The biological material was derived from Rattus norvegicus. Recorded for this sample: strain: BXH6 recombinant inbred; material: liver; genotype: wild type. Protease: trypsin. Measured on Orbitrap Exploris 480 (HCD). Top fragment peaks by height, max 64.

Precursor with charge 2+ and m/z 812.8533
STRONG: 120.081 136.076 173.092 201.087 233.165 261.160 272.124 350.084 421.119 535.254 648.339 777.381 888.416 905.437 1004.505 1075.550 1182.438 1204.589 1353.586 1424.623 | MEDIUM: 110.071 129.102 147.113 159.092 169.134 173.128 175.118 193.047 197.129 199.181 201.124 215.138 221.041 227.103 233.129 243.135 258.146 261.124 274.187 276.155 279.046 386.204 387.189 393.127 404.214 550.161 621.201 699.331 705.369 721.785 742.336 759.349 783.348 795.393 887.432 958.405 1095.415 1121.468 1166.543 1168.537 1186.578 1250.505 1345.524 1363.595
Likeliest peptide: AEAC[Methylthio]EAVQEIMQEK, 99%
Calculated mass: 1623.6943 Da
Precursor mass error: -1.4 ppm
Backbone bonds with an ion: 12 of 13
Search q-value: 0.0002
Protein match: Trifunctional purine biosynthetic protein adenosine-3 (Gart, A6JLG8)
Position in protein: 165-178
Neutral mass: 1623.692 Da
Fragment annotation: 201.087 [b2+], 905.437 [y7+], 1004.505 [y8+], 272.124 [b3+], 1075.550 [y9+], 535.254 [y4+], 173.092 [a2+], 777.381 [y6+], 350.084 [int EAC[Methylthio]], 1353.586 [y11+], 648.339 [y5+], 1204.589 [y10+], 888.416 [y7-NH3+], 1424.623 [y12+], 421.119 [b4+], 147.113 [y1+], 129.102 [y1-H2O+], 621.201 [b6+], 404.214 [y3+], 221.041 [int AC[Methylthio]], 276.155 [y2+], 215.138 [int EI-CO], 279.046 [int C[Methylthio]E], 550.161 [b5+], 243.135 [int EI], 393.127 [a4+], 887.432 [y7-H2O+], 386.204 [y3-H2O+], 193.047 [int AC[Methylthio]-CO], 387.189 [y3-NH3+], 1186.578 [y10-H2O+], 258.146 [y2-H2O+]